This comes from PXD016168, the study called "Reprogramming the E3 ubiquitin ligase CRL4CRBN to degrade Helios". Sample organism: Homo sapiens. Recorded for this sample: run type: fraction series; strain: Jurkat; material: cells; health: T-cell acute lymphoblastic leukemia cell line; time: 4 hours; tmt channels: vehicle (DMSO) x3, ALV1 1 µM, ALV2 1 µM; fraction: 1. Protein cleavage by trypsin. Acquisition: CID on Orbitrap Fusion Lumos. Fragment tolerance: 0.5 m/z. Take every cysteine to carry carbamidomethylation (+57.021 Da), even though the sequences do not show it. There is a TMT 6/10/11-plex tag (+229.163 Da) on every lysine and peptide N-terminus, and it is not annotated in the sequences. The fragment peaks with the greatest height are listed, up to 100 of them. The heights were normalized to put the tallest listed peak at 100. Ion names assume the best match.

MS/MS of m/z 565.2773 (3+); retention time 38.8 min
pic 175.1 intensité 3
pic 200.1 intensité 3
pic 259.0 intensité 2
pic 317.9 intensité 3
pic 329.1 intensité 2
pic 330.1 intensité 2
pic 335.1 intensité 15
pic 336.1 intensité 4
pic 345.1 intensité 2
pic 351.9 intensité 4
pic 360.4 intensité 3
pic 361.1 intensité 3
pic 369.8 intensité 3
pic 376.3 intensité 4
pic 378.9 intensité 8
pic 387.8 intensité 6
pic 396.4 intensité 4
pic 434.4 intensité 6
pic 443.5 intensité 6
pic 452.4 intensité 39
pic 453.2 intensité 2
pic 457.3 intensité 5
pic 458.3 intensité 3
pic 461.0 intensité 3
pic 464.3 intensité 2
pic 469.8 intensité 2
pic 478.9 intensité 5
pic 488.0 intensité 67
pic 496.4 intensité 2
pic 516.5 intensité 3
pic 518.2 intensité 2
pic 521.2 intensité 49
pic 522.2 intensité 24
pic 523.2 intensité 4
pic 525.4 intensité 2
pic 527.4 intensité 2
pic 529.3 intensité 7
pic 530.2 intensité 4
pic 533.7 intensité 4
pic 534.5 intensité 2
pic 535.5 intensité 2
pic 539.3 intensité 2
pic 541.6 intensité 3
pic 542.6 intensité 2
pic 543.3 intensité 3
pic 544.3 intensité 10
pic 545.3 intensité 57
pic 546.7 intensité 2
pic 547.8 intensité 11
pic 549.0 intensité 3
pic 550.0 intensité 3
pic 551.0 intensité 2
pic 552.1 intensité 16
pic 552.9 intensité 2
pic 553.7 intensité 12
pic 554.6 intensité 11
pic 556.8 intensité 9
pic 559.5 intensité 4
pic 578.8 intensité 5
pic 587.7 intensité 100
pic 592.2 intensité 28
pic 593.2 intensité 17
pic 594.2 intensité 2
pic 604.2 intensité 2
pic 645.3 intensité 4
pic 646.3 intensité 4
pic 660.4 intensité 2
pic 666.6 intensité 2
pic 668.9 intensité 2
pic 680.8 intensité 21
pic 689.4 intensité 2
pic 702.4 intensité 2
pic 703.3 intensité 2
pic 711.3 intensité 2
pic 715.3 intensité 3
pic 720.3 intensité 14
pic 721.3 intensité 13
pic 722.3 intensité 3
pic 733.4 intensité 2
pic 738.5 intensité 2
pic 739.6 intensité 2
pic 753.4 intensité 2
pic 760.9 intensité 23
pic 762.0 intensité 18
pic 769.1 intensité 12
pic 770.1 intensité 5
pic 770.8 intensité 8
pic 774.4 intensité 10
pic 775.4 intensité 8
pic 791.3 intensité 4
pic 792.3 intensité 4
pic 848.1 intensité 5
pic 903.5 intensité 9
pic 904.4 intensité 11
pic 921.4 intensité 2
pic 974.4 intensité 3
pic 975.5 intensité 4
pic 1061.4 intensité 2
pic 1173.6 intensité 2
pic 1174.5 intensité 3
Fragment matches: 175.1 = y1, 335.1 = y2, 452.4 = b6 2+, 457.3 = b2, 488.0 = b7 2+, 521.2 = y3, 525.4 = y8 2+, 544.3 = b3, 552.1 = b8 2+, 587.7 = b9 2+, 592.2 = y4, 645.3 = b4, 680.8 = b10 2+, 720.3 = y5, 774.4 = b5, 791.3 = y6, 903.5 = b6, 974.4 = b7, 1173.6 = b9
Putative peptide: QVSTEEAQAWCR
Probability: 99%
Modifications: only the fixed ones | Bond coverage: 10 of 11 | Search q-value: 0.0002 | Protein: Ras-related protein Rab-9A (RAB9A, P51151) | Protein positions: 132-143 | Species: Homo sapiens | Order not shown by the fragments: Q1-V2